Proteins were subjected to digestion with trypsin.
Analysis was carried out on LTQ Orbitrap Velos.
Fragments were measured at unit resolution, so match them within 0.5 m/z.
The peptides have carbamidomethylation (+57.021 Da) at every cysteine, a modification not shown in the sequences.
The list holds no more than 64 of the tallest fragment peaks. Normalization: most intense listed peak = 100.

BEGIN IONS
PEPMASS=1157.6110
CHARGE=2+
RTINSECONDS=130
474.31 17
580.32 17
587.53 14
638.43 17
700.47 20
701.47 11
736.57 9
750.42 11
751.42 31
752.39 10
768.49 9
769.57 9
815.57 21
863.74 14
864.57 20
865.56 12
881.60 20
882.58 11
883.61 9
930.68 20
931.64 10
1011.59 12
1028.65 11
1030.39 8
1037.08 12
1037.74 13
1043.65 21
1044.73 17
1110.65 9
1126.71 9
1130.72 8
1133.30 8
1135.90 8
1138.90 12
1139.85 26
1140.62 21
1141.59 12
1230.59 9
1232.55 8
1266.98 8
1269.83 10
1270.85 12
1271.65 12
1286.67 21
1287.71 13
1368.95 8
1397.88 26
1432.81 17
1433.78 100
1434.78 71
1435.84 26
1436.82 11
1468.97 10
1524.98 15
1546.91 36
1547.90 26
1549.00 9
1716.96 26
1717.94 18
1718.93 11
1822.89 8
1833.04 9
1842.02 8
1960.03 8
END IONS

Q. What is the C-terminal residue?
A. That is arginine (R).

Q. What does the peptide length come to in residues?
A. A total of 21 residues.

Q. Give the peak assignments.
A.
ion	m/z
y4	474.31
y5 +I	587.53
y6 +L	700.47
y7 +D	815.57
y8 +D	930.68
y9 +L	1043.65
y11 +QD	1286.67
y12 +F	1433.78
y13 +I	1546.91
y15 +GL	1716.96
y18 +GAD	1960.03
y19^2 +I	1037.08
b8	768.49
b9 +I	881.60
b10 +F	1028.65
b12 +QD	1271.65
b6-18	580.32
b7-17	638.43
b8-18	750.42
b8-17	751.42
b9-17	864.57
b10-17	1011.59
b17-18	1822.89
y6 M+1	701.47
b8-17 M+1	752.39
b9-17 M+1	865.56
b9 M+1	882.58
y8 M+1	931.64
y9 M+1	1044.73
y11 M+1	1287.71
y12 M+1	1434.78
y13 M+1	1547.90
y15 M+1	1717.94

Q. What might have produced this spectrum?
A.
- QIIGADGLIFQDLDDLIEAVR | high

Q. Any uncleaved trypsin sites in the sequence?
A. No missed cleavages.